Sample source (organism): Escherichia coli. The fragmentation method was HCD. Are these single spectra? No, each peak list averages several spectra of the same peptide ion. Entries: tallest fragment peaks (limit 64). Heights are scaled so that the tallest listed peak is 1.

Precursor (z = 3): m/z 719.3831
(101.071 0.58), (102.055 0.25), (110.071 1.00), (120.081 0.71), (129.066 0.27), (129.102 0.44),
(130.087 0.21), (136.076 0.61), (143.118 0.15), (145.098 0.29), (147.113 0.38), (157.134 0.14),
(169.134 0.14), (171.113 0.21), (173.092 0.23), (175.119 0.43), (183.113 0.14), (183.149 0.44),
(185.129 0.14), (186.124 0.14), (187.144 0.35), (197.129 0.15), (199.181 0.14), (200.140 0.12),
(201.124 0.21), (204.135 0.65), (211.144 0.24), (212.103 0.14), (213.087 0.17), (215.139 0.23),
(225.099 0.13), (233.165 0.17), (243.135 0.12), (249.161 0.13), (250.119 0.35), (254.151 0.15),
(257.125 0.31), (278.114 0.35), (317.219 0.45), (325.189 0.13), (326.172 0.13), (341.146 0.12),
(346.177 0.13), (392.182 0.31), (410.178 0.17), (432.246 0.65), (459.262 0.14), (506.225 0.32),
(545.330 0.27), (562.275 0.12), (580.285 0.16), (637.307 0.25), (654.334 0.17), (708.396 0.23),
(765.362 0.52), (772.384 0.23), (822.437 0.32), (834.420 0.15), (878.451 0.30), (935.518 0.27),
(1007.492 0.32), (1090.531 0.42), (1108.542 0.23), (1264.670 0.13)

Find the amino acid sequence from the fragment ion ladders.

Given a precursor m/z of 719.3831 and a charge of 3+, the neutral mass equals 2155.127 Da.

y ions: C-terminus first, starting mass water plus a proton (19.018):
y1 147.113: +128.095 = K
y2 204.135: +57.022 = G
y3 317.219: +113.084 = L/I
y4 432.246: +115.027 = D
y5 545.330: +113.084 = L/I
y6 708.396: +163.066 = Y
y7 822.437: +114.041 = N
y8 935.518: +113.081 = L/I
Step from the final y ion to the whole peptide (MH+): 1220.62 = a gap, not read here

b-ion ladder, read starting at the N-terminus, from a single proton (1.007):
b 129.066: +128.059 = tentatively Q, or A + G, order unknown
b 257.125: +128.059 = Q
b 580.285: +323.160 = a gap, not read here
b 637.307: +57.022 = G
b 765.362: +128.055 = Q
b 878.451: +113.089 = L/I
b 1007.492: +129.041 = E
b 1108.542: +101.050 = T

From b 1108.542, y 935.518 and the neutral mass: 113.08 = L/I

That gives [128.059 Da]Q[323.160 Da]GQLETLLNYLDLGK; these steps do not settle the rest. Any L could be I.

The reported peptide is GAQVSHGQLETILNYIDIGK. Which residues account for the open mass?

128.059 = GA (calculated 128.059)
323.160 = VSH (calculated 323.159)
The peptide's calculated mass is 2155.127 Da.

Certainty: near certain
Fragment ions: a2 (101.071) | E immonium (102.055) | H immonium (110.071) | b2 (129.066) | y1-H2O (129.102) | y1-NH3 (130.087) | Y immonium (136.076) | int. IG-CO (143.118) | y1 (147.113) | int. IG (171.113) | y2-H2O (186.124) | int. TI-CO (187.144) | int. TI-H2O (197.129) | y2 (204.135) | int. TI (215.139) | int. SH (225.099) | int. LE (243.135) | int. NY-CO (250.119) | b3 (257.125) | int. NY (278.114) | y3 (317.219) | int. YID (392.182) | int. SHGQ (410.178) | y4 (432.246) | y8-H2O++ (459.262) | int. NYID (506.225) | y5 (545.330) | b6-H2O (562.275) | b6 (580.285) | b7 (637.307) | y6 (708.396) | b8 (765.362) | y7 (822.437) | b9 (878.451) | y8 (935.518) | b10 (1007.492) | b11-H2O (1090.531) | b11 (1108.542)